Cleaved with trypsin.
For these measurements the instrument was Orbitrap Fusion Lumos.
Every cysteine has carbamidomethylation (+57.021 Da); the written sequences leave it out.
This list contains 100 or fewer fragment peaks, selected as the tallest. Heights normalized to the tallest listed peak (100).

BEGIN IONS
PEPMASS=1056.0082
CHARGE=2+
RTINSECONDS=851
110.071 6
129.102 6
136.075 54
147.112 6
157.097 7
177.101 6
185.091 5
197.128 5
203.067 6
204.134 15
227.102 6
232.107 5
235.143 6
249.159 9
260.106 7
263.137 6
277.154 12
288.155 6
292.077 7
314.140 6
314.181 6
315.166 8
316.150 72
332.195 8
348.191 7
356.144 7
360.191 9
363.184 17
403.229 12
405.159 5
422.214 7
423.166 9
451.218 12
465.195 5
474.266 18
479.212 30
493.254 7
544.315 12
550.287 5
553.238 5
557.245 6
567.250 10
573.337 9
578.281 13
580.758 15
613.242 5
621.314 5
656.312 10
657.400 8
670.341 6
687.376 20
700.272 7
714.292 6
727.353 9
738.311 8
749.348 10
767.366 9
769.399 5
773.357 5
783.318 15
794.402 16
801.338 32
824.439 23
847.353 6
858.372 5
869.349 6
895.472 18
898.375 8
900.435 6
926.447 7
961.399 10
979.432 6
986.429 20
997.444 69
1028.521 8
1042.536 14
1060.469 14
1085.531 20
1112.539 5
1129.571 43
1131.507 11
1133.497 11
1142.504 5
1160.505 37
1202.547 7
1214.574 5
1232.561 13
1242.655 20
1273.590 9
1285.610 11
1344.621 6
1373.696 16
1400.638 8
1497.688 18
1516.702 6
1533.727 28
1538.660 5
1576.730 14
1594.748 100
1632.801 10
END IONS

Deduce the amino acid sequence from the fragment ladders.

Neutral mass 2110.002 Da (precursor m/z 1056.0082, 2+).

y series, read from the C-terminus, beginning at water plus a proton (19.018):
y1 147.112: +128.094 = K
y2 204.134: +57.022 = G
y3 332.195: +128.061 = Q
y4 403.229: +71.034 = A
y5 474.266: +71.037 = A
y6 573.337: +99.071 = V
y7 687.376: +114.039 = N
y8 824.439: +137.063 = H
y9 895.472: +71.033 = A
y10 1042.536: +147.064 = F
y11 1129.571: +87.035 = S
y12 1242.655: +113.084 = L/I
y13 1373.696: +131.041 = M
y14 1533.727: +160.031 = C(+57.02)
y15 1632.801: +99.074 = V
Remainder from the last y ion to MH+: 478.21 = an unread stretch

b series, reading in from the N-terminus, initial value a proton (1.007):
b2 203.067: +202.060 = a mass that would fit A + M, or D + S
b3 316.150: +113.083 = L/I
b4 479.212: +163.062 = Y
b5 578.281: +99.069 = V
b6 738.311: +160.030 = C(+57.02)
b7 869.349: +131.038 = M
b? 1538.660: +669.311 = an unread stretch

Combined: <202.060>LYVCMLSFAHNVAAQGK. These steps give only the mass of each gap. L is written for L/I.

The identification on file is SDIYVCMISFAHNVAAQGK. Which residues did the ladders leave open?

SD weighs 202.059, for the gap of 202.060.
Its calculated mass is 2109.998 Da, and the precursor gives 2110.002.

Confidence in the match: 99%
Fragment matches: 110.071 = imm(H) | 129.102 = y_1-H2O | 136.075 = imm(Y) | 147.112 = y_1 | 203.067 = b_2 | 204.134 = y_2 | 288.155 = a_3 | 314.181 = y_3-H2O | 315.166 = y_3-NH3 | 316.150 = b_3 | 332.195 = y_3 | 348.191 = internal ISF | 403.229 = y_4 | 405.159 = internal CMI | 422.214 = internal AHNV | 423.166 = internal YVC | 451.218 = a_4 | 474.266 = y_5 | 479.212 = b_4 | 550.287 = a_5 | 573.337 = y_6 | 578.281 = b_5 | 687.376 = y_7 | 738.311 = b_6 | 767.366 = y_14++ | 824.439 = y_8 | 869.349 = b_7 | 895.472 = y_9 | 1042.536 = y_10 | 1112.539 = y_11-NH3 | 1129.571 = y_11 | 1242.655 = y_12 | 1373.696 = y_13 | 1516.702 = y_14-NH3 | 1533.727 = y_14 | 1538.660 = b_13 | 1632.801 = y_15